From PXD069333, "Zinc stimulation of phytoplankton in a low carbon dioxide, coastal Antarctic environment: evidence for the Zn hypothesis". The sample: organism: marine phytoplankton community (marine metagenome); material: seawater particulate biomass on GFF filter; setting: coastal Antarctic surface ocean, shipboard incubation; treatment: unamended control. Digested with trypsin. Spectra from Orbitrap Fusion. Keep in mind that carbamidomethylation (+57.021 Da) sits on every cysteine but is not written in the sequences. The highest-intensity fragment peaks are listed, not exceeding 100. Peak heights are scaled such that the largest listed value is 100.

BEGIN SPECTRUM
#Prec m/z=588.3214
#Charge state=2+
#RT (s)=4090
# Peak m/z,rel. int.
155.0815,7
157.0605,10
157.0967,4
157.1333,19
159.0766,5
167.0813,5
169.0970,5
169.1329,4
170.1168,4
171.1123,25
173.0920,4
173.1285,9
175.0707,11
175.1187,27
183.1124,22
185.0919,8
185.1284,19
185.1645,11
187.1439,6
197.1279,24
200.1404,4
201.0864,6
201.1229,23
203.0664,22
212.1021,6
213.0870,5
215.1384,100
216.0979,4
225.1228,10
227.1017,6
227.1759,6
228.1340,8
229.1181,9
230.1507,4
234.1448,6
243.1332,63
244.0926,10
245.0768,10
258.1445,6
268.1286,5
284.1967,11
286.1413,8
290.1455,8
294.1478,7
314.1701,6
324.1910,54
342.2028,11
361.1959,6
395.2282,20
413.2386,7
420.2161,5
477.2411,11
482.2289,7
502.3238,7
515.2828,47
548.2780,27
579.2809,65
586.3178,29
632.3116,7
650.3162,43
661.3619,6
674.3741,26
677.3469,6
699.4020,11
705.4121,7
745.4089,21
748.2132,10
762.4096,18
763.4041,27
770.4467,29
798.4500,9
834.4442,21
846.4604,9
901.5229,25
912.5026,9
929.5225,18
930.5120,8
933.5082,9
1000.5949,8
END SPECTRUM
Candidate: EIVALAPSTM[+15.9949]K
Est. probability: 0.99
Alternatives: n/a
Modified residues: oxidation on M10
Theoretical neutral mass: 1174.6268 Da
Precursor mass error: +1.3 ppm
Share of listed intensity explained: 58%
Bonds covered: 7 of 10
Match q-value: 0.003
Measured neutral mass: 1174.628 Da
Order taken from the database: E1-I2, S8-T9, M10-K11
Annotation: 294.1478 is y2+, 482.2289 is y4+, 579.2809 is y5+, 290.1455 is y5++, 650.3162 is y6+, 763.4041 is y7+, 834.4442 is y8+, 933.5082 is y9+, 243.1332 is b2+, 342.2028 is b3+, 413.2386 is b4+, 230.1507 is y2-CH4SO+, 258.1445 is y5-CH4SO++, 586.3178 is y6-CH4SO+, 632.3116 is y6-H2O+, 699.4020 is y7-CH4SO+, 770.4467 is y8-CH4SO+, 515.2828 is y10-NH3++, 225.1228 is b2-H2O+, 324.1910 is b3-H2O+, 395.2282 is b4-H2O+, 215.1384 is a2+, 157.0967 is int. PS-CO, 157.1333 is int. AL-CO, 167.0813 is int. PS-H2O, 169.0970 is int. AP, 171.1123 is int. VA, 185.0919 is int. PS, 185.1284 is int. AL, 268.1286 is int. PST-H2O, 284.1967 is int. IVA, 286.1413 is int. PST